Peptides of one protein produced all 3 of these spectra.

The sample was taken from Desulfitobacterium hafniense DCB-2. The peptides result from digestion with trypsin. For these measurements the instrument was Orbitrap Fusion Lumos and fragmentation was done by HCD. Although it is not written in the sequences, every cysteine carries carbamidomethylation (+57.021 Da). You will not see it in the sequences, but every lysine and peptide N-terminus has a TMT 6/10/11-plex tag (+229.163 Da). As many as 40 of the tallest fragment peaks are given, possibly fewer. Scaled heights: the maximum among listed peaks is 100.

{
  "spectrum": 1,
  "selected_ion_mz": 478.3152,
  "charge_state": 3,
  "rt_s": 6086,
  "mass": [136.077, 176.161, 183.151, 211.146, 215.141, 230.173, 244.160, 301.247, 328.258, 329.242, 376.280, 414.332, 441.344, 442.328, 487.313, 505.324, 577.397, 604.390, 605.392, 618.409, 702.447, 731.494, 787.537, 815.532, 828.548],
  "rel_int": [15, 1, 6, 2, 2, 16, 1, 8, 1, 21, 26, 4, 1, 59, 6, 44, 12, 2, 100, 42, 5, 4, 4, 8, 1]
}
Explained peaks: imm Y (136.077); internal PI-CO (183.151); internal PI (211.146); cleaved tag (230.173); y2-H2O++ (244.160); a1 (301.247); b1 (329.242); y1 (376.280); a2 (414.332); b2 (442.328); y2-H2O (487.313); y2 (505.324); a3 (577.397); b3 (605.392); y3 (618.409); b4 (702.447); y4 (731.494); a5 (787.537); b5 (815.532); y5 (828.548)
Suggested sequence: VLYPIIEK
Match probability: 99%
Close rivals: none

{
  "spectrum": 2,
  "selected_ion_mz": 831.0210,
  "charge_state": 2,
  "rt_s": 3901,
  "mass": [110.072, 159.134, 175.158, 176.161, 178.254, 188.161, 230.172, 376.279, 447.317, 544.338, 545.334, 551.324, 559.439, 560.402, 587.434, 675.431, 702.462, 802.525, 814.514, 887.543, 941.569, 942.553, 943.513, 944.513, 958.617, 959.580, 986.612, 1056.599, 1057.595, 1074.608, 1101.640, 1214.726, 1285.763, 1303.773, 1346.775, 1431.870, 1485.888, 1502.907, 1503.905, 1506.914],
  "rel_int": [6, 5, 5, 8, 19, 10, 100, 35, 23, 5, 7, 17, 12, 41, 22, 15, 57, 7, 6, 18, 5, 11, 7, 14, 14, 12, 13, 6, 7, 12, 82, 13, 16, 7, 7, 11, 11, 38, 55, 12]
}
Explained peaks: cleaved tag (230.172); y1 (376.279); y2 (447.317); b6++ (551.324); a1 (559.439); y3 (560.402); b1 (587.434); y4 (675.431); b2 (702.462); a3 (802.525); b4 (887.543); y7-H2O (941.569); y7-NH3 (942.553); a5 (958.617); y7 (959.580); b5 (986.612); y8-H2O (1056.599); y8-H2O iso1 (1057.595); y8 (1074.608); b6 (1101.640); b7 (1214.726); b8 (1285.763)
Suggested sequence: KDQGVDLAK
Match probability: 99%
Close rivals: none

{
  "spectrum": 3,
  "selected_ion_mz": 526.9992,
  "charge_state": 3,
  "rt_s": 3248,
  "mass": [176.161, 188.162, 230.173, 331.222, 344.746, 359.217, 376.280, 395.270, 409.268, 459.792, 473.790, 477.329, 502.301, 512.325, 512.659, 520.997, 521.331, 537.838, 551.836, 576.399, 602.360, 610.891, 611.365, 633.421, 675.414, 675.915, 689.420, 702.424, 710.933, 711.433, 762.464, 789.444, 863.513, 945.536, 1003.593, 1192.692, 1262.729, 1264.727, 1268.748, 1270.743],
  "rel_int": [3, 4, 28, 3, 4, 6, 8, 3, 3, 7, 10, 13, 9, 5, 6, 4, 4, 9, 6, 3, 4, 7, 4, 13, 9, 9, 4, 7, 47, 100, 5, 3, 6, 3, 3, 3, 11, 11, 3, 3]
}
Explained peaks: cleaved tag (230.173); a1 (331.222); b1 (359.217); y1 (376.280); b3++ (409.268); b4++ (473.790); y2 (477.329); b5++ (502.301); p-H2O+++ (520.997); p-H2O+++ iso1 (521.331); b6++ (551.836); y3 (576.399); b7++ (602.360); y7++ (610.891); y4 (633.421); y5 (762.464); y6 (863.513); b5 (1003.593)
Suggested sequence: EKTEGVTK
Match probability: 99%
Close rivals: none

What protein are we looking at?
Chaperone protein DnaK (dnaK, B8FUN4).

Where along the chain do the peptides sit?
KDQGVDLAK (217-225), EKTEGVTK (557-564), VLYPIIEK (565-572).

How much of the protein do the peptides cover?
Sequence coverage is 4% (25 of 614 residues).